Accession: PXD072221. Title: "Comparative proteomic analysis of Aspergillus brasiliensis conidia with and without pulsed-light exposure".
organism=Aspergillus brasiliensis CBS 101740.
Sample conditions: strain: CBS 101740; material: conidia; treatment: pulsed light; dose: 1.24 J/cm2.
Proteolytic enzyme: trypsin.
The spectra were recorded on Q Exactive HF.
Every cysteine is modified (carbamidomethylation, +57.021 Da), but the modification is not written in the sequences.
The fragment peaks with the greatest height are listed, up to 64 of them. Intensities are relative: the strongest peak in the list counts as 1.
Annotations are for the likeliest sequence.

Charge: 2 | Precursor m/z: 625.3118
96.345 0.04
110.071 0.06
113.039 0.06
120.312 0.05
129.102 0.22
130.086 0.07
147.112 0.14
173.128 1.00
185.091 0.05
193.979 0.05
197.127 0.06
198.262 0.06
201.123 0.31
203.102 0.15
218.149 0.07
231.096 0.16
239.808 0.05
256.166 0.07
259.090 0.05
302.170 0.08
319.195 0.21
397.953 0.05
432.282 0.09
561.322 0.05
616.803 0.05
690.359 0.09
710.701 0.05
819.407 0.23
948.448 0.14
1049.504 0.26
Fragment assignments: y1-H2O+ at 129.102, y1-NH3+ at 130.086, y1+ at 147.112, a2+ at 173.128, b2+ at 201.123, int(TE-CO) at 203.102, y2+ at 218.149, int(TE) at 231.096, int(EE) at 259.090, b3+ at 302.170, y3+ at 319.195, y4+ at 432.282, y5+ at 561.322, y6+ at 690.359, y7+ at 819.407, y8+ at 948.448, y9+ at 1049.504
Proposed peptides:
1. SLTEEEEITAK (99%)
Modified residues: none
Formula: C52H88N12O23
Bond coverage: 9 of 10
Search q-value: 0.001
Protein match: O-methylsterigmatocystin oxidoreductase (ASPBRDRAFT_46187, A0A1L9UB58)
Protein positions: 287-297
Observed mass: 1248.609 Da
Cleavage: one end was not made by the enzyme